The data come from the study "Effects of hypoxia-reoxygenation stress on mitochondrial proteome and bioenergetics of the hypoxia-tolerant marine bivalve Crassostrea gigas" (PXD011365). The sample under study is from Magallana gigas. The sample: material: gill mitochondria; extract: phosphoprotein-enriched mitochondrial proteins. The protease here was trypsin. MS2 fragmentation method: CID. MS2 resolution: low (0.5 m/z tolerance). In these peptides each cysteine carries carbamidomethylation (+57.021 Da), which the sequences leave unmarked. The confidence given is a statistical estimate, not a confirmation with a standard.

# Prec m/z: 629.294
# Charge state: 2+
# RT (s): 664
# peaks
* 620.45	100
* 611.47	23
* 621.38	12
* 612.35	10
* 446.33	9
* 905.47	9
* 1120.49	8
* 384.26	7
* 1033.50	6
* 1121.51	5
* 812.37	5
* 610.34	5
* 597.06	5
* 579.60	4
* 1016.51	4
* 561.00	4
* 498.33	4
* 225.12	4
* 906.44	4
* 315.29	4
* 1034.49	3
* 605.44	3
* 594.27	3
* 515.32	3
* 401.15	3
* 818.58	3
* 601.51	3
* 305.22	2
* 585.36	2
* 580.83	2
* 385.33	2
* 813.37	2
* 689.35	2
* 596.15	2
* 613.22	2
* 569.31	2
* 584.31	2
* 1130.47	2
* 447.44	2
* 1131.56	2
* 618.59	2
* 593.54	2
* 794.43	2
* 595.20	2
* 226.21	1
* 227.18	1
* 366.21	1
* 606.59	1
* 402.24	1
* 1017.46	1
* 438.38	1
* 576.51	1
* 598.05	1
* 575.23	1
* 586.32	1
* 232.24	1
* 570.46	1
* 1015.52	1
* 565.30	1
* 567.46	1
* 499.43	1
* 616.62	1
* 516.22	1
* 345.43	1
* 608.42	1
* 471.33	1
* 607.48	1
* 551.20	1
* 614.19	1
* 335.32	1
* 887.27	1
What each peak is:
b2	225.12
y4	446.33
y4 isotope	447.44
y10^2+	561.00
b5	569.31
precursor-H2O^2+	620.45
y6	689.35
b7	812.37
b7 isotope	813.37
y8	905.47
y8 isotope	906.44
y9-NH3	1016.51
y9-NH3 isotope	1017.46
y9	1033.50
y9 isotope	1034.49
y10	1120.49
y10 isotope	1121.51
Proposed sequence: HSQSEQDTLGR (secure)
Chemical formula: C49H80N18O21; Calculated mass: 1256.5745 Da; Share of listed intensity explained: 54%; Bond coverage: 5 of 10; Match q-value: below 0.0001; Neutral mass: 1256.573 Da